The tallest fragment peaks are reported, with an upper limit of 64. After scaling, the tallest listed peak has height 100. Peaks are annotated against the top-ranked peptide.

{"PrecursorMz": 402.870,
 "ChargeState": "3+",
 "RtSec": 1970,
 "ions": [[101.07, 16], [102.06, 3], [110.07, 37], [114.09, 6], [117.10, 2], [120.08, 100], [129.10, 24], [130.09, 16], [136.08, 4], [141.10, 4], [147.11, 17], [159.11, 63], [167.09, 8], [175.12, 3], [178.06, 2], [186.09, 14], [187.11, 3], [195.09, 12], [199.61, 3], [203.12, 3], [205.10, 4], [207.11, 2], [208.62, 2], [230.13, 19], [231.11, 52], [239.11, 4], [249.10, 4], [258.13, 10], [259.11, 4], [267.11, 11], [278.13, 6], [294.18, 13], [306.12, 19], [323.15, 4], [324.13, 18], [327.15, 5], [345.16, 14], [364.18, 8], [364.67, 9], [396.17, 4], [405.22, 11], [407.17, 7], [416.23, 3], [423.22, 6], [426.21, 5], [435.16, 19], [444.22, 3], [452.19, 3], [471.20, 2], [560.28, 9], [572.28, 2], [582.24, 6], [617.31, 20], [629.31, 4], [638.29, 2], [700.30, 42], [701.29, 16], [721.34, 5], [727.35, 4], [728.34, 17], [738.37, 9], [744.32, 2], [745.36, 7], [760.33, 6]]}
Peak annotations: 101.07: a1; 102.06: imm E; 110.07: imm H; 120.08: imm F; 129.10: y1-H2O; 130.09: y1-NH3; 147.11: y1; 159.11: internal-SV-CO; 167.09: internal-GH-CO; 187.11: internal-SV; 195.09: internal-GH; 239.11: internal-HE-CO; 249.10: internal-HE-H2O; 258.13: b2-H2O; 259.11: b2-NH3; 267.11: internal-HE; 294.18: y2; 306.12: internal-GHE-H2O; 323.15: internal-QGH; 324.13: internal-GHE; 345.16: b3-H2O; 364.18: y6-H2O 2+; 364.67: y6-NH3 2+; 405.22: y3-H2O; 423.22: y3; 444.22: b4-H2O; 471.20: internal-GHEF; 560.28: y4; 572.28: b5-H2O; 617.31: y5; 629.31: b6-H2O; 727.35: y6-H2O; 728.34: y6-NH3; 745.36: y6
What it could be:
1. QFSVQGHEFK (99%)
Calculated monoisotopic mass: 1205.5829 Da; Share of listed intensity explained: 66%; Backbone bonds with an ion: 6 of 9; Stretches of unproven order: Q1-V4

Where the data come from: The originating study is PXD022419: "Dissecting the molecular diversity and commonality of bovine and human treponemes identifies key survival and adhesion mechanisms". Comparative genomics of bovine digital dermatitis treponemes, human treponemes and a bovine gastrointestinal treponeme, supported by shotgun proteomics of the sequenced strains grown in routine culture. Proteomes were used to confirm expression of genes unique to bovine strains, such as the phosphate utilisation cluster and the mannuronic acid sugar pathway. Sample details: material: cell pellet. Proteolytic enzyme: trypsin. Instrument for these spectra: Q Exactive.